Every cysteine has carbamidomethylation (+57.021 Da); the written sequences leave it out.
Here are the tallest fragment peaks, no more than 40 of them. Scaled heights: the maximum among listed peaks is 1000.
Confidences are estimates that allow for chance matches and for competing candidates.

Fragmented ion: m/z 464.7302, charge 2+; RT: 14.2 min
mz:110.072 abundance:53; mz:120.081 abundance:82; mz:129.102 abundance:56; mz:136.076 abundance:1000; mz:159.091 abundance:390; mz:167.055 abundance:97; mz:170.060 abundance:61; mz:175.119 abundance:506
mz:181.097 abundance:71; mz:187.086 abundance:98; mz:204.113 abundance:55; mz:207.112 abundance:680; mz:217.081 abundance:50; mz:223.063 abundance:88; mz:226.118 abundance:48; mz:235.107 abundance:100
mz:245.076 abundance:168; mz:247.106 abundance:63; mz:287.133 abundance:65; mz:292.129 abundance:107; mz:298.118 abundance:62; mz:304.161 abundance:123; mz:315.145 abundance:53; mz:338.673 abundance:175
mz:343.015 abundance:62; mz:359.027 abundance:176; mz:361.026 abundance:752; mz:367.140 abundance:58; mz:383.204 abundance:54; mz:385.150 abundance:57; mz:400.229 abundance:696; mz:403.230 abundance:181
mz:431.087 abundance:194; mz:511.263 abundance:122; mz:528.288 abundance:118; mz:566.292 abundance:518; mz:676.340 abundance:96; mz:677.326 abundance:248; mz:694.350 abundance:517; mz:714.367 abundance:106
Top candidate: AYQYVER [firm]
Mods: none
Calculated mass: 927.4450 Da
Share of listed intensity explained: 53%
Bonds covered: 5 of 6
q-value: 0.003
Annotation: 175.119 = y1; 304.161 = y2; 403.230 = y3; 566.292 = y4; 694.350 = y5; 235.107 = b2; 287.133 = y2-NH3; 676.340 = y5-H2O; 677.326 = y5-NH3; 338.673 = y5-H2O 2+; 207.112 = a2; 292.129 = int. YQ; 136.076 = Imm-Y

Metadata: The sample was digested using trypsin. Spectra were recorded on Q Exactive using HCD fragmentation.